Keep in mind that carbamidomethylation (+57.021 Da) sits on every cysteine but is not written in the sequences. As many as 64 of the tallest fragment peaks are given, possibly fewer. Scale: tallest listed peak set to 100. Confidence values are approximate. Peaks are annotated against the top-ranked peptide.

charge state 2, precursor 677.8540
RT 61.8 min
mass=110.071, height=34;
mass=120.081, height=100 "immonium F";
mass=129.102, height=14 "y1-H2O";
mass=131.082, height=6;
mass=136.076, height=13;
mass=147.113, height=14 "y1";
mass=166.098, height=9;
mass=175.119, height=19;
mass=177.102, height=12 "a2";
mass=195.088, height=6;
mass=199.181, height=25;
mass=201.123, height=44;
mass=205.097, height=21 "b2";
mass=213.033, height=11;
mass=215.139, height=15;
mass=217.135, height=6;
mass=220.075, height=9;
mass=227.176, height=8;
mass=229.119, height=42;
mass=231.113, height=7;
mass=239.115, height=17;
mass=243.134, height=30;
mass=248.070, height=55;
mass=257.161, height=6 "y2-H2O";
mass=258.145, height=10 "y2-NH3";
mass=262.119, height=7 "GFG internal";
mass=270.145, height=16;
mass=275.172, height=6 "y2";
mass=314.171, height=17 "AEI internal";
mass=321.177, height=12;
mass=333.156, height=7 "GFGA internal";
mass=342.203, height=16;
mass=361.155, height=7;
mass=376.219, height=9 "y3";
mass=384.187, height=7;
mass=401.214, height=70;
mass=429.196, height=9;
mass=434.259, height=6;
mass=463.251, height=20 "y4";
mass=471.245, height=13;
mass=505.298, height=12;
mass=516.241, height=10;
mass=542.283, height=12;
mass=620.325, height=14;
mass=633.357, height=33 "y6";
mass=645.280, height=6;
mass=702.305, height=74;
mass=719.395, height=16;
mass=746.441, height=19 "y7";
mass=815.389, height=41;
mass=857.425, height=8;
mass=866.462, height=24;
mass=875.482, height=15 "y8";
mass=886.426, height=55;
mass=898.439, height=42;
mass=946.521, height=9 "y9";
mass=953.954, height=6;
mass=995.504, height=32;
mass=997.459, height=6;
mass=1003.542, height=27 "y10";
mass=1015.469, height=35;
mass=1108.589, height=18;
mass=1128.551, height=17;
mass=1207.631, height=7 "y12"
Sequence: FGFGAEIGISTQK
Certainty: secure, 99%
Theoretical neutral mass: 1353.6929 Da | Share of listed intensity explained: 27% | Backbone bonds with an ion: 11 of 12 | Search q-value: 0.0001 | Protein: Gamma-glutamyl phosphate reductase (proA, A0A857DIY0) | Position in protein: 378-390 | Taxon: Dehalobacter restrictus | Residues the ladder does not order: G8-I9
Probable co-eluting peptide: SCIEFVDALSSK, 2+, precursor 678.33. Ions: b2 248.070, y3 321.177, b3 361.155, y4 434.259, y5 505.298, y6 620.325, y7 719.395, y8 866.462, y9 995.504, y10 1108.589

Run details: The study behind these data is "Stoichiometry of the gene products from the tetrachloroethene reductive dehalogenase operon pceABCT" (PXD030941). The biological material was derived from Dehalobacter restrictus. Proteolysis: trypsin. Fragmentation was carried out by HCD, with Orbitrap Exploris 480 as the instrument.